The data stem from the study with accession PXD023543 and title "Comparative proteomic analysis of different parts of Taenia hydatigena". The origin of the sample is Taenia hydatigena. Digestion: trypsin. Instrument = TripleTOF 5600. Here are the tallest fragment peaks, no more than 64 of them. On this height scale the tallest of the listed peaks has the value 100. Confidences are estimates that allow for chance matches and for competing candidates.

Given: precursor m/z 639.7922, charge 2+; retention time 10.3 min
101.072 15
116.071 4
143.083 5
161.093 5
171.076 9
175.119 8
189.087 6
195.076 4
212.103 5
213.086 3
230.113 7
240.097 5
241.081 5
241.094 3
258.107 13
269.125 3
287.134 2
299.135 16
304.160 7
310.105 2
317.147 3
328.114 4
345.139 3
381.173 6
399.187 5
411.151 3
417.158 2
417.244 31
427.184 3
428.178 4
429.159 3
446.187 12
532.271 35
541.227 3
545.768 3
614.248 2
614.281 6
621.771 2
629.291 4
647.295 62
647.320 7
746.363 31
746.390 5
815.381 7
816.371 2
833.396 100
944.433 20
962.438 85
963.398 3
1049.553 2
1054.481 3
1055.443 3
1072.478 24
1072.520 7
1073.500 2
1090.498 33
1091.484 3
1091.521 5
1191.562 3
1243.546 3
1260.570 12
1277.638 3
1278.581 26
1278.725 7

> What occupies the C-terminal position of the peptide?
R = arginine.

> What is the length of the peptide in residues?
A total of 11 residues.

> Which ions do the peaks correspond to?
{"y1": 175.119, "y2": 304.160, "y3": 417.244, "y4": 532.271, "y5": 647.295, "y6": 746.363, "y7": 833.396, "y8": 962.438, "y9": 1090.498, "b2": 189.087, "b3": 317.147, "b4": 446.187, "y2-NH3": 287.134, "y5-H2O": 629.291, "y7-H2O": 815.381, "y7-NH3": 816.371, "y8-H2O": 944.433, "y9-H2O": 1072.478, "b2-H2O": 171.076, "b3-H2O": 299.135, "b4-H2O": 428.178, "b4-NH3": 429.159, "b6-H2O": 614.281, "a2": 161.093, "precursor": 1278.581, "internal-TQ-H2O": 212.103, "internal-TQ": 230.113, "internal-QE-H2O": 240.097, "internal-QE": 258.107, "internal-QES": 345.139, "internal-SVDD": 417.158, "imm(Q)": 101.072}

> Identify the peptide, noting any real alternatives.
STQESVDDLER
Match confidence: almost certain
Alternative assignments: none

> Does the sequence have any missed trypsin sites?
The peptide contains none.

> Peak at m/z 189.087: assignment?
It is b2 at m/z 189.087: the first 2 residues (ST), charge 1+.

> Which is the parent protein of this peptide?
Myosin heavy chain striated muscle (TcWFU_004602, A0ABR4Q3P8, Taenia crassiceps), residues 1048 to 1058 (other genes whose proteins hold it: 1).

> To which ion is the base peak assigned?
Peak m/z 833.396 -> y7: the last 7 residues (SVDDLER), charge 1+.